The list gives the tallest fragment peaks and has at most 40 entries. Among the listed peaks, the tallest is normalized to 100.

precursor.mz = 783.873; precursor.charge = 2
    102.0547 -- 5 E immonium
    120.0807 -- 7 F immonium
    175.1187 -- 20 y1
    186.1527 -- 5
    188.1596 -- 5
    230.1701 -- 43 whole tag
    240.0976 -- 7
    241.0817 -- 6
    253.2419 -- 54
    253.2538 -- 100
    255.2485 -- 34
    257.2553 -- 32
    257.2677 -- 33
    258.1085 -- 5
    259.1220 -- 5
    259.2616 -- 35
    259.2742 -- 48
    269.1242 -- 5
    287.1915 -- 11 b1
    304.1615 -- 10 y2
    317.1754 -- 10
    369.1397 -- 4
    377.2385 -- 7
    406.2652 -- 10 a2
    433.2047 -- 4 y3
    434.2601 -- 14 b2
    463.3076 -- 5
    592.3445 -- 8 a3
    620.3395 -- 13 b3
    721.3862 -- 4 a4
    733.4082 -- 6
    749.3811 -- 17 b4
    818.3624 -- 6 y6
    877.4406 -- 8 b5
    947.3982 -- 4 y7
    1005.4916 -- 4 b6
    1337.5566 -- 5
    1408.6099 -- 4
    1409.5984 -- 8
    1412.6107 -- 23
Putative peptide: (tmt)-GFWEQQEEER - confident, 99%
Modified residues: a TMT 6/10/11-plex tag on the N-terminus
Chemical formula: C66[13C]4H100N17[15N]O23
Calculated mass: 1565.7313 Da
Backbone bonds with an ion: 9 of 9
From protein: Eukaryotic translation initiation factor 3 subunit A (MGAL_10B047468, A0A8B6EYI6)
Residues: 719-728
Observed mass: 1565.731 Da
Order taken from the database: none

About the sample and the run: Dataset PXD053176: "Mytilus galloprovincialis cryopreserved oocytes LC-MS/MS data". Sample origin: Mytilus galloprovincialis. The sample: material: oocytes; multiplexed conditions: seawater control, DMSO 1.5 M, ethylene glycol 1.5 M, each cryoprotectant with flash freezing or monitored slow freezing; fraction: 3. The protease here was trypsin. MS used: LTQ Orbitrap Elite.